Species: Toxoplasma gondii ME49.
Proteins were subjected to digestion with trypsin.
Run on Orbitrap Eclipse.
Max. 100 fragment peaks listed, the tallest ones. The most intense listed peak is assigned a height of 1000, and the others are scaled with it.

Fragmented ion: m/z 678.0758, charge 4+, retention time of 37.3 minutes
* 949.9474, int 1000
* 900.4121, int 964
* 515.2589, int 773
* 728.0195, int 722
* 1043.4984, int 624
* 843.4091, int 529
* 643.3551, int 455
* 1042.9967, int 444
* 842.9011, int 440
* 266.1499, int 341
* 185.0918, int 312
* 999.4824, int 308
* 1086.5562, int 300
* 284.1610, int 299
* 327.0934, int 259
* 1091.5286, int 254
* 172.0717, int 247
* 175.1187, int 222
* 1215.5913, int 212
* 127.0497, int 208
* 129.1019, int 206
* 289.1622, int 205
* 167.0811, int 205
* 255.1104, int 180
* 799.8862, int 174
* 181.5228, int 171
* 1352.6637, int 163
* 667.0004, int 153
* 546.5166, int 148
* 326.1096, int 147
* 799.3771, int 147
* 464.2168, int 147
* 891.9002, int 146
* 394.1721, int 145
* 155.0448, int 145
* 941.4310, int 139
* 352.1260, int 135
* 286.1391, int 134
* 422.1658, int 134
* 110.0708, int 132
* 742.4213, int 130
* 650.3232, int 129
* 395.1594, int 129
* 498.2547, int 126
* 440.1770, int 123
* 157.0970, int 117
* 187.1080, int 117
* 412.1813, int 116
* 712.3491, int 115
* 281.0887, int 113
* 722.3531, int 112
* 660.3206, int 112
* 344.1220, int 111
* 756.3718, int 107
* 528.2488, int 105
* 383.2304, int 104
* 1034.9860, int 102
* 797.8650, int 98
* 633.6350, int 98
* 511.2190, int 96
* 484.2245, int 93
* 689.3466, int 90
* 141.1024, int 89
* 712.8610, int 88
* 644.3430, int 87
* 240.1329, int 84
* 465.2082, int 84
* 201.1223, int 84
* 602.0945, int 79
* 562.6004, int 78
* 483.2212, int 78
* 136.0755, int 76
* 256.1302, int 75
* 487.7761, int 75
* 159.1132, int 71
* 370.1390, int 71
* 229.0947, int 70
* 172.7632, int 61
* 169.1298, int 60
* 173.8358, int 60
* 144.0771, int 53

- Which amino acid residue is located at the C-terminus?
  Arginine, i.e. R.

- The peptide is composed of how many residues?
  It has 26 residues.

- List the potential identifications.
    GNGDLAPSVVDSSSAHENETVKPENR (prob. 99%)

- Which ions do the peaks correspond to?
  immonium H at 110.07, a(2) at 144.08, b(2)-NH3 at 155.04, internal PS-CO at 157.10, internal SV-CO at 159.11, internal PS-H2O at 167.08, b(2) at 172.07, y(1) at 175.12, internal PS at 185.09, internal SV at 187.11, internal TV at 201.12, b(3) at 229.09, internal APS at 256.13, internal PSV-H2O at 266.15, internal PSV at 284.16, internal GDL at 286.14, y(2) at 289.16, b(4)-H2O at 326.11, b(4)-NH3 at 327.09, b(4) at 344.12, internal PSVV at 383.23, b(5)-NH3 at 440.18, internal PSVVD at 498.25, b(6)-NH3 at 511.22, y(4) at 515.26, b(6) at 528.25, y(17)^3 at 633.64, y(5) at 643.36, y(12)^2 at 712.35, y(20)^3 at 728.02, y(6) at 742.42, y(14)^2 at 799.38, y(14)^2 M+1 at 799.89, y(15)^2 at 842.90, y(15)^2 M+1 at 843.41, y(16)-NH3^2 at 891.90, y(16)^2 at 900.41, y(17)-NH3^2 at 941.43, y(17)^2 at 949.95, y(18)^2 at 999.48, y(19)^2 at 1043.00, y(19)^2 M+1 at 1043.50, y(9) at 1086.56, y(20)^2 at 1091.53, y(10) at 1215.59, y(11) at 1352.66

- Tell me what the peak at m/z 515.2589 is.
  Assignment for m/z 515.2589: y(4), i.e. the last 4 residues (PENR), charge 1+.